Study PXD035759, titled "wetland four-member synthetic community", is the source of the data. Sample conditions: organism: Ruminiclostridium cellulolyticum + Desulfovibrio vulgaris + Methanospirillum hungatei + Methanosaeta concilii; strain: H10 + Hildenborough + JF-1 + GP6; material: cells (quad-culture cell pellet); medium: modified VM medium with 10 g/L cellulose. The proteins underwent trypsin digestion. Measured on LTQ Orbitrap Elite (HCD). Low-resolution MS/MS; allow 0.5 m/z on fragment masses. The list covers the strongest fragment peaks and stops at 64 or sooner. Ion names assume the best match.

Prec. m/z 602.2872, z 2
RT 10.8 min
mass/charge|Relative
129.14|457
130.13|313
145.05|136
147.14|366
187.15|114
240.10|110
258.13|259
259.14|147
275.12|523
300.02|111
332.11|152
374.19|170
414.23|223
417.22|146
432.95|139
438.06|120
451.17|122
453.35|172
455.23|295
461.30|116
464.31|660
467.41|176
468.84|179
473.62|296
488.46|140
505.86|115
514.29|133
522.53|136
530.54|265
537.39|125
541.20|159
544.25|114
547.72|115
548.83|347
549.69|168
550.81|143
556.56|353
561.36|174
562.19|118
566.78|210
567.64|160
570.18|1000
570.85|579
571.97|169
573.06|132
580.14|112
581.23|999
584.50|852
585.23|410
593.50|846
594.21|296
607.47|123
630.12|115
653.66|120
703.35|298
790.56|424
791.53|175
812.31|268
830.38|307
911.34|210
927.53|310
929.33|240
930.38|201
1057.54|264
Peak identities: y1-H2O = 129.14 | y1 = 147.14 | y2-NH3 = 258.13 | y2 = 275.12 | y3 = 374.19 | b3 = 414.23 | y4 = 461.30 | y8^2 = 464.31 | parent-H2O^2 = 593.50 | b5 = 630.12 | y6 = 703.35 | y7 = 790.56 | y7 M+1 = 791.53 | b7-H2O = 812.31 | b7 = 830.38 | b8-H2O = 911.34 | y8 = 927.53 | b8 = 929.33 | b9 = 1057.54
Top candidate: M[Oxidation]EHSELSVQK (0.99)
Chemical formula: C49H82N14O19S
Precursor mass error: -0.2 ppm
Cleavages seen: 8 of 9
Protein's organism: Ruminiclostridium cellulolyticum